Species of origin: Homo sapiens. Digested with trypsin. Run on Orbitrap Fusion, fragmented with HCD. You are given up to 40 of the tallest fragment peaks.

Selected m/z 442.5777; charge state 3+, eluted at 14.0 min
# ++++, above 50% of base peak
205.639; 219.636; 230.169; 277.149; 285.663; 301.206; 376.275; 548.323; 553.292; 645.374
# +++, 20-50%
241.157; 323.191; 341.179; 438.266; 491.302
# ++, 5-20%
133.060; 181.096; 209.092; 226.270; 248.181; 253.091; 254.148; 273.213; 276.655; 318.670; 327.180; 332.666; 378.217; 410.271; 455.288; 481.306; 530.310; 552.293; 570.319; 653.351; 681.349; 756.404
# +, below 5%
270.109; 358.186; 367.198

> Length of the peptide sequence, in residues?
A total of 8 residues.

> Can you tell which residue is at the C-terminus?
Lysine, symbol K.

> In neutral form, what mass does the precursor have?
1324.711 Da [(m/z − 1.00728) × 3].

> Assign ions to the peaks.
- 219.636: b(2)++
- 230.169: intact tag
- 253.091: int HD
- 270.109: int PGD
- 273.213: a(1)
- 277.149: b(3)++
- 301.206: b(1)
- 323.191: y(4)++
- 332.666: b(4)-NH3++
- 341.179: b(4)++
- 376.275: y(1)
- 378.217: y(5)-H2O++
- 410.271: a(2)
- 438.266: b(2)
- 491.302: y(2)
- 530.310: y(3)-H2O
- 548.323: y(3)
- 553.292: b(3)
- 645.374: y(4)
- 653.351: a(4)
- 681.349: b(4)
- 756.404: y(5)-NH3

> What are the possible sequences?
* [TMT6plex]-AHDQPGDK[TMT6plex] (confidence 0.99)

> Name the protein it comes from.
Fatty acid desaturase 3 (FADS3, Q9Y5Q0), residues 30 to 37.

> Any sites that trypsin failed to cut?
No site was missed.

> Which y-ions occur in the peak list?
y1, y2, y3 and y4.